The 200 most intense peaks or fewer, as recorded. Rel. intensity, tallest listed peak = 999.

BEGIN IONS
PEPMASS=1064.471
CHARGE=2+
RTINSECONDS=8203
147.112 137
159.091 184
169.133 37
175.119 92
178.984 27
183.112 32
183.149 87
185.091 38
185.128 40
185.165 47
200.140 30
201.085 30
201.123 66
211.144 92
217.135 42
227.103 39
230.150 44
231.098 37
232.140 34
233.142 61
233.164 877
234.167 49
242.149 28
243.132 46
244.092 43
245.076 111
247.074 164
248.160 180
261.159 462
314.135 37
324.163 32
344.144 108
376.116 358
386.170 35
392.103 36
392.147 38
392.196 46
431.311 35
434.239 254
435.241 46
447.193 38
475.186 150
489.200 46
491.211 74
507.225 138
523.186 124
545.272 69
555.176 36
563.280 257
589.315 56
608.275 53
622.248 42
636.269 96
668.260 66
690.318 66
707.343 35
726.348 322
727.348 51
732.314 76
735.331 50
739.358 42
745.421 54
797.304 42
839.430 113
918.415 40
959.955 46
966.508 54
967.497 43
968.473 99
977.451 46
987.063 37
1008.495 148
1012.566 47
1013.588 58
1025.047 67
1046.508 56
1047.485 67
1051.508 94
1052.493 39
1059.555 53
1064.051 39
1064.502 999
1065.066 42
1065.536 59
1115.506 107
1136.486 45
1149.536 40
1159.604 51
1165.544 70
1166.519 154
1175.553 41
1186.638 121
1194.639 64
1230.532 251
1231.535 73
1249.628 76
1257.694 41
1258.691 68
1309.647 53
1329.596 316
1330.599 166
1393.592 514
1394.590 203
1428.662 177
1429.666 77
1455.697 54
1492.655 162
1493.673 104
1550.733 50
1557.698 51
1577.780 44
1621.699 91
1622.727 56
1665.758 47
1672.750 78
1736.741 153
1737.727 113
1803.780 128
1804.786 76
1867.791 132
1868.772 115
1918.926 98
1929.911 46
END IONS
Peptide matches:
  FIMDEVYDM(ox)ELYEWTK	99%
Formula: C98H138N18O31S2; Share of listed intensity explained: 58%; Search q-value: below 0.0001; Order taken from the database: F1-I2
Labelled peaks:
- 233.164: a2
- 1393.592: y10
- 261.159: b2
- 376.116: internal-MDE
- 726.348: y5
- 1329.596: y10-64
- 563.280: y4
- 434.239: y3
- 1230.532: y9
- 1394.590: y10 isotope
- 159.091: immonium W
- 248.160: y2
- 1428.662: y11-64
- 1330.599: y10-64 isotope
- 247.074: internal-MD
- 1492.655: y11
- 1736.741: y13
- 475.186: internal-MDEV
- 507.225: b4
- 147.112: y1
- 1867.791: y14
- 1803.780: y14-64
- 839.430: y6
- 245.076: internal-DE
- 344.144: internal-DEV
- 1115.506: y8
- 968.473: y7
- 636.269: b5
- 1051.508: y8-64
- 1621.699: y12
- 1429.666: y11-64 isotope
- 1804.786: y14-64 isotope
- 1231.535: y9 isotope
- 545.272: y4-18
- 608.275: a5
- 1557.698: y12-64
- 727.348: y5 isotope
- 735.331: b6
- 234.167: a2 isotope
- 489.200: internal-IMDE
- 243.132: internal-EL
- 435.241: y3 isotope
- 392.196: b3
- 230.150: y2-18
- 555.176: internal-YDM(ox)E
- 707.343: a6

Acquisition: The analysed material came from Arabidopsis thaliana. Sample details: material: seedlings; time: 8 days growth, 6 h biotin labelling; medium: liquid medium; extract: streptavidin-purified biotinylated proteins, on-bead trypsin digest. Digestion was done with trypsin. The peptides were measured on Q Exactive Plus.